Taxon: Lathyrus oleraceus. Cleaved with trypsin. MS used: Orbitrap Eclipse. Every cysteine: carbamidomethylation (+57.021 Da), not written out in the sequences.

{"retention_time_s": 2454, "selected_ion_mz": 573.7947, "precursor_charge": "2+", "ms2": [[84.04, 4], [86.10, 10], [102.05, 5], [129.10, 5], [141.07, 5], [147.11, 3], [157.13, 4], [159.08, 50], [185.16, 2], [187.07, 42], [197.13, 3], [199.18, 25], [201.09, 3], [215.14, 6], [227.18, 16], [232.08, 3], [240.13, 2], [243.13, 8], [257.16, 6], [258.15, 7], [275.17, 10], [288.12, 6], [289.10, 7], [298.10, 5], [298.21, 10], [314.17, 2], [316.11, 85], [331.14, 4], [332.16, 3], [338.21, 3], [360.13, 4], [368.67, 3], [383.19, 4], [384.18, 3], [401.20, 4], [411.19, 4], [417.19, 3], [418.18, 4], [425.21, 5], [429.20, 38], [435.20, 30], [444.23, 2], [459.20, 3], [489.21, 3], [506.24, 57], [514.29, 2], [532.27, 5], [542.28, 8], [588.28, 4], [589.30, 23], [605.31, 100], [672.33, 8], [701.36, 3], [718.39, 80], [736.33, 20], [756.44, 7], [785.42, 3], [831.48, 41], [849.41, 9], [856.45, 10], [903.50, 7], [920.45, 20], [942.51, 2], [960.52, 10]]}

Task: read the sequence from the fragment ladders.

Given a precursor m/z of 573.7947 and a charge of 2+, the neutral mass equals 1145.575 Da.

In the y series, reading runs from the C-terminus and begins at water plus a proton (19.018):
y1 147.11: +128.09 = K
y2 275.17: +128.06 = Q
y3 435.20: +160.03 = C(+57.02)
y4 506.24: +71.04 = A
y5 605.31: +99.07 = V
y6 718.39: +113.08 = L/I
y7 831.48: +113.09 = L/I
y8 960.52: +129.04 = E
Between the last y ion and the whole peptide (MH+): 186.06 = a gap consistent with W, or A + D, or E + G

Stepping through the b ions from the N-terminus, beginning from a proton (1.007):
b? 187.07: +186.06 = a gap consistent with W, or A + D, or E + G
b? 316.11: +129.04 = E
b? 429.20: +113.09 = L/I
b? 542.28: +113.08 = L/I

These singly charged ions give only part of the sequence: (186.06 Da)ELLVACQK. Read L as L or I.

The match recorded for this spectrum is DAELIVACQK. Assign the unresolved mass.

186.06 Da is DA, whose residues add up to 186.064.
The peptide's calculated mass is 1145.575 Da.

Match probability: 0.99
Peak identities:
| m/z | ion |
|---|---|
| 147.11 | y1 |
| 275.17 | y2 |
| 435.20 | y3 |
| 506.24 | y4 |
| 605.31 | y5 |
| 718.39 | y6 |
| 831.48 | y7 |
| 960.52 | y8 |
| 187.07 | b2 |
| 316.11 | b3 |
| 429.20 | b4 |
| 542.28 | b5 |
| 129.10 | y1-H2O |
| 257.16 | y2-H2O |
| 258.15 | y2-NH3 |
| 417.19 | y3-H2O |
| 418.18 | y3-NH3 |
| 489.21 | y4-NH3 |
| 588.28 | y5-NH3 |
| 701.36 | y6-NH3 |
| 942.51 | y8-H2O |
| 298.10 | b3-H2O |
| 411.19 | b4-H2O |
| 159.08 | a2 |
| 288.12 | a3 |
| 401.20 | a4 |
| 514.29 | a5 |
| 201.09 | int. AE |
| 215.14 | int. EL-CO |
| 232.08 | int. AC |
| 243.13 | int. EL |
| 289.10 | int. CQ |
| 314.17 | int. AEL |
| 331.14 | int. VAC |
| 360.13 | int. ACQ |
| 444.23 | int. IVAC |
| 459.20 | int. VACQ |
| 84.04 | immonium E-H2O |
| 86.10 | immonium L/I |
| 102.05 | immonium E |
Likely also present: LLAIM(ox)GPSGSGK, 2+, precursor 573.81. Ions: b2 227.18, b3 298.21, y6 532.27, y7 589.30, y8 736.33, y9 849.41, y10 920.45